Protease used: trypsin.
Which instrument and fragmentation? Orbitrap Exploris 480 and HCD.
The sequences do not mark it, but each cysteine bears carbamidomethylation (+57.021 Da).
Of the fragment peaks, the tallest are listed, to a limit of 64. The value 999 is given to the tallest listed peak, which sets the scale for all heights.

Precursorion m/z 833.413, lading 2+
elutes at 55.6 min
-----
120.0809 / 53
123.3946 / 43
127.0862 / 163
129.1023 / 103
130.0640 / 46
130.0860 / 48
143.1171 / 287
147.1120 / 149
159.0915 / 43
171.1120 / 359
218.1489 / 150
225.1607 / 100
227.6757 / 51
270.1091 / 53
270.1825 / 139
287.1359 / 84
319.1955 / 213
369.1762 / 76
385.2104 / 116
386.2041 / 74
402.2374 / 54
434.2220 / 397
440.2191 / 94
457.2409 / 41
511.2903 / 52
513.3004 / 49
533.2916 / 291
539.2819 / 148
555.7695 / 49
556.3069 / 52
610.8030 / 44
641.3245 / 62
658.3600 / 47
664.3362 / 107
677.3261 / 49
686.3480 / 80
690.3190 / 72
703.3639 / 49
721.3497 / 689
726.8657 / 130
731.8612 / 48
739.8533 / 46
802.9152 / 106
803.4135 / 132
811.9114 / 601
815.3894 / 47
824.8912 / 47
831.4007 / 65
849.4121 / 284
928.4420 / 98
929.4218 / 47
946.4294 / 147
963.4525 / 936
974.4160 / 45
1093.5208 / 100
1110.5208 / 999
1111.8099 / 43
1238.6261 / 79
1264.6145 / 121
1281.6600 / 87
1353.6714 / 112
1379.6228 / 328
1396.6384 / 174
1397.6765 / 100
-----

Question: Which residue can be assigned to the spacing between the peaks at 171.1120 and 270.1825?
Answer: The gap equals 99.0705 and corresponds to valine (V), which has a residue mass of 99.0684.

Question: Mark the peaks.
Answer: y1 = 147.1120, y2 = 218.1489, y3 = 319.1955, y4 = 434.2220, y5 = 533.2916, y6 = 664.3362, y7 = 721.3497, y8 = 849.4121, y9 = 963.4525, y10 = 1110.5208, y10(2+) = 555.7695, y11(2+) = 641.3245, y12 = 1396.6384, b2 = 171.1120, b3 = 270.1825, b4 = 385.2104, b5 = 556.3069, b6 = 703.3639, y1-18 = 129.1023, y1-17 = 130.0860, y8-18 = 831.4007, y9-17 = 946.4294, y12-17 = 1379.6228, y12-17(2+) = 690.3190, y13-17(2+) = 739.8533, b5-17 = 539.2819, b6-17 = 686.3480, b8-17 = 928.4420, a2 = 143.1171, p-17(2+) = 824.8912, internal DK(carb) = 287.1359, internal VDK(carb) = 386.2041, imm F = 120.0809

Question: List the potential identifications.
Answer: GLVDK(carb)FNQGMVDTAK - probable, 90%

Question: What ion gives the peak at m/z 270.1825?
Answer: The ion observed at m/z 270.1825 is b3. It represents the first 3 residues (GLV), charge 1+.